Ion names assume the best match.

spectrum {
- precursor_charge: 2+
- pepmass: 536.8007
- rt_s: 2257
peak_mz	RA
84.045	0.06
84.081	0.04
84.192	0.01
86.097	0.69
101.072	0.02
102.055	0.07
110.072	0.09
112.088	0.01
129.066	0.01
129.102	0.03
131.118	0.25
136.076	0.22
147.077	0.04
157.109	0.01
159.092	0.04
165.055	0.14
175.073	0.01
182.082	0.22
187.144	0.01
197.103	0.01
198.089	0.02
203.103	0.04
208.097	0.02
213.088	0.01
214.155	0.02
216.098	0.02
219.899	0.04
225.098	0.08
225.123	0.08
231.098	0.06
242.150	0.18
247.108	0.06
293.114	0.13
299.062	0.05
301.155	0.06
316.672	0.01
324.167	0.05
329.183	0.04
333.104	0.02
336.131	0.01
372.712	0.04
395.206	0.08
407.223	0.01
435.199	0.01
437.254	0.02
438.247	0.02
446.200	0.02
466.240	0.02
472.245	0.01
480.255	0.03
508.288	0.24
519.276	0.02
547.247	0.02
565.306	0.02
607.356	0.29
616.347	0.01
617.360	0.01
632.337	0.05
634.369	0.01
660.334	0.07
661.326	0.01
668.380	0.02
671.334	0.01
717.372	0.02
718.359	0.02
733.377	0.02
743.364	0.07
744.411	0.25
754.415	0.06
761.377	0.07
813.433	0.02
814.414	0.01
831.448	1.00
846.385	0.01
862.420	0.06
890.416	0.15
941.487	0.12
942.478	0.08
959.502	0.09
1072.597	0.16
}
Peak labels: 84.045 [imm Q-NH3], 86.097 [imm L/I], 101.072 [imm Q], 110.072 [imm H], 112.088 [imm R-NH3], 136.076 [imm Y], 182.082 [y1+], 197.103 [internal SH-CO], 198.089 [internal QS-H2O], 214.155 [a2+], 216.098 [internal QS], 225.098 [internal SH], 225.123 [b2-NH3+], 242.150 [b2+], 324.167 [internal SHV], 329.183 [b3+], 372.712 [y6++], 395.206 [y3+], 407.223 [y7-H2O++], 437.254 [b8-H2O++], 438.247 [a4+], 466.240 [b4+], 480.255 [y8++], 508.288 [y4+], 565.306 [b5+], 607.356 [y5+], 744.411 [y6+], 813.433 [y7-H2O+], 814.414 [y7-NH3+], 831.448 [y7+], 941.487 [y8-H2O+], 942.478 [y8-NH3+], 959.502 [y8+], 1072.597 [prec+]
Suggested sequence: IQSHVIRGY
Assignment confidence: 99%
Not ruled out: none
Mods: none; Elemental formula: C48H77N15O13; Monoisotopic mass: 1071.5825 Da; Intensity explained: 69%; Bond coverage: 7 of 8; Protein's organism: Homo sapiens; Measured neutral mass: 1071.587 Da

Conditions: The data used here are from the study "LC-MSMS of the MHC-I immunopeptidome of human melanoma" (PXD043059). The sample was sourced from Homo sapiens. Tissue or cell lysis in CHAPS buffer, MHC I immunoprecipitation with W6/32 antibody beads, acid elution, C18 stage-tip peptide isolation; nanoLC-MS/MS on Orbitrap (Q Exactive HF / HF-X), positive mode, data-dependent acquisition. Prep note: protease digestion skipped.